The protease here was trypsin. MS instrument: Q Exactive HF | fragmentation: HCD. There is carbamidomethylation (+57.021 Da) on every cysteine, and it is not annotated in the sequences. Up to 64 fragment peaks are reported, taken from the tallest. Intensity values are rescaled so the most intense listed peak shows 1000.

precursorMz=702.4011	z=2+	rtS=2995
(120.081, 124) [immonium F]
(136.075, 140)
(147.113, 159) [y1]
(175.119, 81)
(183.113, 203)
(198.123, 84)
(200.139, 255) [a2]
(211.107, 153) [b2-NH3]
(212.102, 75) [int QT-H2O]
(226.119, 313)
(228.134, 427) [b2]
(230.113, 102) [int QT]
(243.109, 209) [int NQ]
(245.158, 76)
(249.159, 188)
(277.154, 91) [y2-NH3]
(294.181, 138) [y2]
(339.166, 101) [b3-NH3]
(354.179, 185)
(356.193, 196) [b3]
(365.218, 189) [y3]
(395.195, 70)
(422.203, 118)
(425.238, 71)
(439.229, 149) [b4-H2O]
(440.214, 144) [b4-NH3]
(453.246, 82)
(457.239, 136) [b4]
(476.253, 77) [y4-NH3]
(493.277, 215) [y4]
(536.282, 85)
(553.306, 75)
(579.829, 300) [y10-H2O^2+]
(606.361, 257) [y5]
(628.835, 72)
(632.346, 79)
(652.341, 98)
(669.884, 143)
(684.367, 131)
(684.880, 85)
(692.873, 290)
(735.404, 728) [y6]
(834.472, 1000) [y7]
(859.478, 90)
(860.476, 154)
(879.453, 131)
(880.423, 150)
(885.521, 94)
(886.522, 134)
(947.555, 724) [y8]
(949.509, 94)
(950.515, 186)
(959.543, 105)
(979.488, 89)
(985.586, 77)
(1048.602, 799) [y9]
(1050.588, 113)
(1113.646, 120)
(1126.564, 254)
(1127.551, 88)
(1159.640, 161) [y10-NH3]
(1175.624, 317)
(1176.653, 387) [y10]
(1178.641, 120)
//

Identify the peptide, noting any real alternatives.
LNQTLVEIQAFK (99%)

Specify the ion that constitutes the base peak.
Ion y7 is the peak at m/z 834.472: the last 7 residues (VEIQAFK), charge 1+.

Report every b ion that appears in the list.
b2, b3 and b4.

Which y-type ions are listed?
y1, y2, y3, y4, y5, y6, y7, y8, y9 and y10.